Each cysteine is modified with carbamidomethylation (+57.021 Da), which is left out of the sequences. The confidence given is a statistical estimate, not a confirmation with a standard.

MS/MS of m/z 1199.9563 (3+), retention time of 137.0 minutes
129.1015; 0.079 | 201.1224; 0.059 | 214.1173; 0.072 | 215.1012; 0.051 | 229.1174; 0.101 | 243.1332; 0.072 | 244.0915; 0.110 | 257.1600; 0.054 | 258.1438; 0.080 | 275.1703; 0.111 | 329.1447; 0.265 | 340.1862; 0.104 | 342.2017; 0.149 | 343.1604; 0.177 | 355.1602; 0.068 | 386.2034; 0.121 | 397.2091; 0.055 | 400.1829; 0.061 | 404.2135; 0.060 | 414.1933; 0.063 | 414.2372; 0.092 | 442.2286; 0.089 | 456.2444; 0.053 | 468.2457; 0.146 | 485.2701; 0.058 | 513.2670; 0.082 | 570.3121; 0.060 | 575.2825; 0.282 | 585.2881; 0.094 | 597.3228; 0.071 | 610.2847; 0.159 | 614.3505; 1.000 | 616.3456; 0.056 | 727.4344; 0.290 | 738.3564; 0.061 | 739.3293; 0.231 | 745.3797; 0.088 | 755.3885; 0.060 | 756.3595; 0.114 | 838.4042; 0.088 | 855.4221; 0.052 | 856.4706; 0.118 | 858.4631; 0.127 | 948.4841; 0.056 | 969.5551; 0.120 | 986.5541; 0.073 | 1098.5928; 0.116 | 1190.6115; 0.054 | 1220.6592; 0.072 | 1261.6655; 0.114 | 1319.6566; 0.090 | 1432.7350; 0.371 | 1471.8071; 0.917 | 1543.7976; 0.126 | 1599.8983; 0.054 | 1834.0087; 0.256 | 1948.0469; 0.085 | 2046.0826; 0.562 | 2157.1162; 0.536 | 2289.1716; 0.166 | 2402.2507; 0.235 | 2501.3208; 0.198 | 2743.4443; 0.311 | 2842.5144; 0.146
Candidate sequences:
1. GGVDLANEVLEVIDQPN[+0.9840]SFKPLYELELPLEQK - 90%
Mods: deamidation on N17 | Error: -0.9 ppm | Bond coverage: 21 of 31 | Order not shown by the fragments: G1-V3, N7-E8, L10-E11, D14-Q15, P16-N17, S18-F19, P21-L22, P28-L29, Q31-K32
Fragment ions:
275.1703  y2
404.2135  y3
614.3505  y5
727.4344  y6
856.4706  y7
969.5551  y8
1098.5928  y9
1261.6655  y10
1471.8071  y12
1599.8983  y13
1834.0087  y15
2046.0826  y17
2289.1716  y19
2402.2507  y20
2501.3208  y21
2743.4443  y23
2842.5144  y24
214.1173  b3
329.1447  b4
442.2286  b5
513.2670  b6
756.3595  b8
855.4221  b9
129.1015  y1-H2O
257.1600  y2-H2O
258.1438  y2-NH3
386.2034  y3-H2O
597.3228  y5-NH3
2157.1162  y18-NH3
610.2847  b7-NH3
739.3293  b8-NH3
838.4042  b9-NH3
414.2372  a5
485.2701  a6
201.1224  int. DL-CO
215.1012  int. VD
229.1174  int. DL
243.1332  int. LE
244.0915  int. NE
340.1862  int. ELP
342.2017  int. EVL
343.1604  int. NEV
456.2444  int. NEVL
468.2457  int. PLEQ
575.2825  int. PN[+0.9840]SFK
745.3797  int. PLYELE

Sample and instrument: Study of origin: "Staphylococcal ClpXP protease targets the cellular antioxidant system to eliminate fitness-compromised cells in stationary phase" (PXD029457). Species sampled: Staphylococcus aureus. 100 µg protein reduced (DTT), alkylated (iodoacetamide), trypsin digested, C18 cleaned; 500 ng on 50 cm PepMap C18 nanoLC, 155 min gradient; Orbitrap Fusion Lumos DDA, HCD, MS1 120k, MS2 30k. Enzyme: trypsin. Instrument | Orbitrap Fusion Lumos.